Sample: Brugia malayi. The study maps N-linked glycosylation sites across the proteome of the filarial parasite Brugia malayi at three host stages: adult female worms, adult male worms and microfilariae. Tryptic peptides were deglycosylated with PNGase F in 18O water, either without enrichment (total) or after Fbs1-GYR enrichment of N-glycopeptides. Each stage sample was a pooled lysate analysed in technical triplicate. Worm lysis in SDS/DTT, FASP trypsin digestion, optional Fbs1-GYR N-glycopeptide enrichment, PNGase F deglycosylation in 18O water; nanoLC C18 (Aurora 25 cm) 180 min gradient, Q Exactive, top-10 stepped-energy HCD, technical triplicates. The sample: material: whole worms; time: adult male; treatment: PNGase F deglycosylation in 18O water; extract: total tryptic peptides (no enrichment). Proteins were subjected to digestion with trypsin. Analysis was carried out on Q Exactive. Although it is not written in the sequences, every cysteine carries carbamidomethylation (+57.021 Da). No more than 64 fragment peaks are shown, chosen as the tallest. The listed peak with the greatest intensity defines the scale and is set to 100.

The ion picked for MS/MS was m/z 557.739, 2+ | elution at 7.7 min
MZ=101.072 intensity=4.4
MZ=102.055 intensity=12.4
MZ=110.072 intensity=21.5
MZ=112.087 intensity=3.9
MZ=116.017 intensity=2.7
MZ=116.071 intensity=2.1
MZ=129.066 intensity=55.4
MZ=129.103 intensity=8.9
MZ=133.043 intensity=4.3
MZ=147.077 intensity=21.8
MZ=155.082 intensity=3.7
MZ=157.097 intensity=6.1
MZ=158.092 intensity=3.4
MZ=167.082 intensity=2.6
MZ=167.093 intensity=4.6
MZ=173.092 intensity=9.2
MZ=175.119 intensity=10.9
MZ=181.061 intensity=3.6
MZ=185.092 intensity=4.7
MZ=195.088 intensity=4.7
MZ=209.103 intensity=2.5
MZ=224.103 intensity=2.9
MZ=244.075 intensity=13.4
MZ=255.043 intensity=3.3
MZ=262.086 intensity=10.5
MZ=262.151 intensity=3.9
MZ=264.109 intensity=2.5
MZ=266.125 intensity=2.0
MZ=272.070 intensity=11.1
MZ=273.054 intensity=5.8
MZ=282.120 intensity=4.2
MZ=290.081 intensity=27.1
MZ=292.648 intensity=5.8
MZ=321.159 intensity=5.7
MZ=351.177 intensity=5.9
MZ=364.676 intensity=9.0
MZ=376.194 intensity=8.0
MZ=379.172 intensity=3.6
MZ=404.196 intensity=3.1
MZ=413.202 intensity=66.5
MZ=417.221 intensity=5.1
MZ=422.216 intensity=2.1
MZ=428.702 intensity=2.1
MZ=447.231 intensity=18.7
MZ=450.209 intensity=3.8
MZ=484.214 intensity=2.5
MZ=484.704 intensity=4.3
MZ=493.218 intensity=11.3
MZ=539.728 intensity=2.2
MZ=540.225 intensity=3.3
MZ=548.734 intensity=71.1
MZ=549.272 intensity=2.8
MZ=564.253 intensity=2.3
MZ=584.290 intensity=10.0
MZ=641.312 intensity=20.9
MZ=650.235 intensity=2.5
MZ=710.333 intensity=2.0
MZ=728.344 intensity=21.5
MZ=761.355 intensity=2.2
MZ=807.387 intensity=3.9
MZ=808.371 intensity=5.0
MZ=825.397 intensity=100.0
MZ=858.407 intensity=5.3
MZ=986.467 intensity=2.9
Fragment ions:
a1: 102.055
imm(H): 110.072
imm(R-NH3): 112.087
imm(C(cam)): 133.043
int PS-CO: 157.097
y1-NH3: 158.092
int PS-H2O: 167.082
int GH-CO: 167.093
y1: 175.119
int PS: 185.092
int GH: 195.088
int HA: 209.103
a2: 262.086
y2: 262.151
int SGH-H2O: 264.109
int GHA: 266.125
b2-H2O: 272.070
int SGH: 282.120
b2: 290.081
y5++: 292.648
y6++: 321.159
y7++: 364.676
y3: 376.194
int PSGH: 379.172
y8-H2O++: 404.196
y8++: 413.202
y4: 447.231
int PSGHA: 450.209
y9-H2O++: 484.214
y9-NH3++: 484.704
y9++: 493.218
p-H2O++: 548.734
int PSGHAN: 564.253
y5: 584.290
y6: 641.312
b6-H2O: 650.235
y7-H2O: 710.333
y7: 728.344
y8-H2O: 807.387
y8-NH3: 808.371
y8: 825.397
Sequence: ECPSGHANSR
Estimated probability: 99%
Other candidates: none close
Molecular formula: C42H67N17O17S | Monoisotopic mass: 1113.4622 Da | Backbone bonds with an ion: 9 of 9 | Precursor neutral mass: 1113.463 Da